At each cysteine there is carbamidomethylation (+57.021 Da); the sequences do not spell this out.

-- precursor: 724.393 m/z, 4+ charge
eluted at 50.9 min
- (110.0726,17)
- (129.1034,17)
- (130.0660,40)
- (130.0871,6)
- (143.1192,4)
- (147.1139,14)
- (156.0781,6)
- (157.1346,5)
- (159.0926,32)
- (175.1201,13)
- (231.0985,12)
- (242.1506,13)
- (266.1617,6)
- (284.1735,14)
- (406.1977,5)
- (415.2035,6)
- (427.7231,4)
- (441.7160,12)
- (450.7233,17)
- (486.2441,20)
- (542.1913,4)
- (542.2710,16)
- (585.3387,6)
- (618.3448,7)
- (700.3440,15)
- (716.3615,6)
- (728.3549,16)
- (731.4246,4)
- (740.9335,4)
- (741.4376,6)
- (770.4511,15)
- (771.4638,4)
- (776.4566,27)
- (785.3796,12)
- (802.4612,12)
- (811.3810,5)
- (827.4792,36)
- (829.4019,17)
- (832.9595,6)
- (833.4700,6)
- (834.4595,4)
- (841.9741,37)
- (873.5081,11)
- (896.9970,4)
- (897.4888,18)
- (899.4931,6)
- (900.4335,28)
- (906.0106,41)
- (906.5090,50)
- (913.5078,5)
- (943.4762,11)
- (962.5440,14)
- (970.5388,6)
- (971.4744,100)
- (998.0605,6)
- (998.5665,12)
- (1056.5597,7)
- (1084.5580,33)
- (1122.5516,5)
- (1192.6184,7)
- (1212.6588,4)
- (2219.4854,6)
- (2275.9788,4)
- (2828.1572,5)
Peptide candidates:
1) QRQEWTAAIQMAIRLQAEGKTSLHK	98%
Modified residues: none | Elemental formula: C125H208N40O37S | Calculated mass: 2893.5345 Da | Share of listed intensity explained: 74% | Bond coverage: 15 of 24 | Species: Homo sapiens
Assigned peaks:
  971.47 b8
  906.51 y16^2 iso1
  906.01 y16^2
  841.97 y15^2
  1084.56 b9
  159.09 W immonium
  900.43 b7
  776.46 y14^2
  486.24 b8^2
  897.49 y16-17^2
  450.72 b7^2
  129.10 y1-18
  110.07 H immonium
  829.40 b6
  542.27 b4
  728.35 b5
  770.45 y7
  147.11 y1
  284.17 y2
  962.54 y17^2
  242.15 int IQ
  998.57 y18^2 iso1
  441.72 b7-18^2
  943.48 a8
  1056.56 a9
  585.34 y5
  130.09 y1-17
  266.16 y2-18
  998.06 y18^2
  833.47 y15-17^2
  741.44 y13^2 iso1
  899.49 y8
  415.20 b6^2
  970.54 y9
  832.96 y15-18^2
  406.20 b6-18^2
  811.38 b6-18
  740.93 y13^2
  897.00 y16-18^2

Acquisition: The biological source of the sample is Homo sapiens. The digest was prepared with trypsin. Fragmentation was carried out by HCD.